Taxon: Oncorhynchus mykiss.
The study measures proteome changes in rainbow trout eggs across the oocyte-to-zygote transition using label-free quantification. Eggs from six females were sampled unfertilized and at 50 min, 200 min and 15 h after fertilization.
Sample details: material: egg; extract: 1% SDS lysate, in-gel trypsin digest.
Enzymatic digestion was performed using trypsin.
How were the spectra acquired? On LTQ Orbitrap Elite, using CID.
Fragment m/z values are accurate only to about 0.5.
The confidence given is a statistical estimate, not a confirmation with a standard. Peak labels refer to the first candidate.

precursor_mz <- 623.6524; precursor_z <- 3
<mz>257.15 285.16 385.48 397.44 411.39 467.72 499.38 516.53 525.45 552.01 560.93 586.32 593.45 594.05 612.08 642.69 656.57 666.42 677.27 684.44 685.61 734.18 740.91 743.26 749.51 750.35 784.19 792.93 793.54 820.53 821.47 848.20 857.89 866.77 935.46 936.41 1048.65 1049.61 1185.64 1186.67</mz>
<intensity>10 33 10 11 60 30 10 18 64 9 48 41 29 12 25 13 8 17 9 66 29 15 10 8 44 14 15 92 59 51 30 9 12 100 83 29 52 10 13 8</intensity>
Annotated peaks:
y15^2+	866.77
y14^2+	792.93
y8	935.46
b6	684.44
b9^2+	525.45
b7^2+	411.39
y9	1048.65
y7	820.53
b10^2+	560.93
y6 or y13^2+	749.51
y5	586.32
b2	285.16
b8^2+	467.72
y10^2+	593.45
y8 13C	936.41
b9-H2O^2+ or y9-NH3^2+	516.53
b6-H2O	666.42
y14-H2O^2+	784.19
y10	1185.64
b11^2+	642.69
a2	257.15
y4	499.38
y3	385.48
b15^2+	848.20
b10-H2O^2+	552.01
b13^2+	743.26
y10 13C	1186.67
Top candidate: HFSQAIHLDAYSNPLR (very high, 99%)
Formula: C84H125N25O24
Share of listed intensity explained: 80%
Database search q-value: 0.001
Precursor neutral mass: 1867.935 Da
Stretches of unproven order: S3-I6, P14-L15